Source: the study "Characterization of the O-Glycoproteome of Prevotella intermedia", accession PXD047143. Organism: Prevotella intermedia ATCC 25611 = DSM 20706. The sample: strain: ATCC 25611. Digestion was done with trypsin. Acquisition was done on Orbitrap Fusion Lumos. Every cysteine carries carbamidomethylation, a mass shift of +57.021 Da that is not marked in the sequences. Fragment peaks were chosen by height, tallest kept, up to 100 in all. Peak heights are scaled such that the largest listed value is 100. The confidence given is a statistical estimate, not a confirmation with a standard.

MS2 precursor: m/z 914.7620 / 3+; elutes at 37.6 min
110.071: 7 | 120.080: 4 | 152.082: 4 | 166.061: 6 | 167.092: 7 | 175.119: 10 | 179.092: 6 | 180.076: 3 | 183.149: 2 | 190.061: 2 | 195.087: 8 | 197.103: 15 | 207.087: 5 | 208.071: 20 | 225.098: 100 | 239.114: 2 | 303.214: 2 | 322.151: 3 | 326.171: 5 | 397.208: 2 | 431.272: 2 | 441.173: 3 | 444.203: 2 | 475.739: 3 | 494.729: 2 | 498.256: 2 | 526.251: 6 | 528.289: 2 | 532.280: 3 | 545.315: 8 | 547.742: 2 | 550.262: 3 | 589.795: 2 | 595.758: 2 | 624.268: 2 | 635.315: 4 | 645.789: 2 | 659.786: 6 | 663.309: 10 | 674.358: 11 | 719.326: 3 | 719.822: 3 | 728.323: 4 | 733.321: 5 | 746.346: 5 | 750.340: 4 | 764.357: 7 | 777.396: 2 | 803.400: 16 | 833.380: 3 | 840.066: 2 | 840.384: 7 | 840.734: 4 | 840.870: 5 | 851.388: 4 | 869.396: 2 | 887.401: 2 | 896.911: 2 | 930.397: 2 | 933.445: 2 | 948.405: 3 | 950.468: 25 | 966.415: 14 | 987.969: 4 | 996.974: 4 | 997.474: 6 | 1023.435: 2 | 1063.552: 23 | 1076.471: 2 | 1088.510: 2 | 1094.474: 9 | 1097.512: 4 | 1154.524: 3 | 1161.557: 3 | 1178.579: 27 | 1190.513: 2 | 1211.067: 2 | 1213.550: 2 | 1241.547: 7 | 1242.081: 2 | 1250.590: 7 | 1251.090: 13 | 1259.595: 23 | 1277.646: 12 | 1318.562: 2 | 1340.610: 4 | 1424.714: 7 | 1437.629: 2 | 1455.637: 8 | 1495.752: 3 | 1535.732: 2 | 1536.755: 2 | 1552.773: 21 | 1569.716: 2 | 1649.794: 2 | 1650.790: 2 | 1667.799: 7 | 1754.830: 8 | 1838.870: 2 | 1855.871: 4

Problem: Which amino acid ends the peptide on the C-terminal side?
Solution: R = arginine.

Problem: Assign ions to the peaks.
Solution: {"y1": 175.119, "y2": 303.214, "y3": 431.272, "y4": 545.315, "y5": 674.358, "y6": 803.400, "y7": 950.468, "y7(2+)": 475.739, "y8": 1063.552, "y8(2+)": 532.280, "y9": 1178.579, "y9(2+)": 589.795, "y10": 1277.646, "y11": 1424.714, "y12": 1495.752, "y13": 1552.773, "y14": 1667.799, "y15": 1754.830, "y16": 1855.871, "y17(2+)": 996.974, "y20(2+)": 1154.524, "y21(2+)": 1211.067, "y22(2+)": 1259.595, "y22(3+)": 840.066, "b2": 225.098, "b3": 322.151, "b5": 550.262, "b7": 750.340, "b8": 887.401, "b8(2+)": 444.203, "b9(2+)": 494.729, "b11": 1190.513, "b11(2+)": 595.758, "b12(2+)": 624.268, "b13": 1318.562, "b13(2+)": 659.786, "b14(2+)": 733.321, "b17(2+)": 896.911, "y4-NH3": 528.289, "y7-NH3": 933.445, "y9-NH3": 1161.557, "y14-H2O": 1649.794, "y16-NH3": 1838.870, "y17-H2O(2+)": 987.969, "y22-H2O(2+)": 1250.590, "y22-NH3(2+)": 1251.090, "b2-H2O": 207.087, "b8-H2O": 869.396, "a2": 197.103, "internal HT": 239.114, "internal PLD": 326.171, "internal PLDA": 397.208, "internal HTSN[Deamidated]": 441.173, "internal PLDAE": 526.251, "internal PLDAEH": 663.309, "imm. H": 110.071, "imm. F": 120.080, "y17(2+)+i": 997.474, "y14-H2O+i": 1650.790}

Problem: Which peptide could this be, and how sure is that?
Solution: SHPLDAEHTSN[Deamidated]GAFVDLFEENQKR (0.98)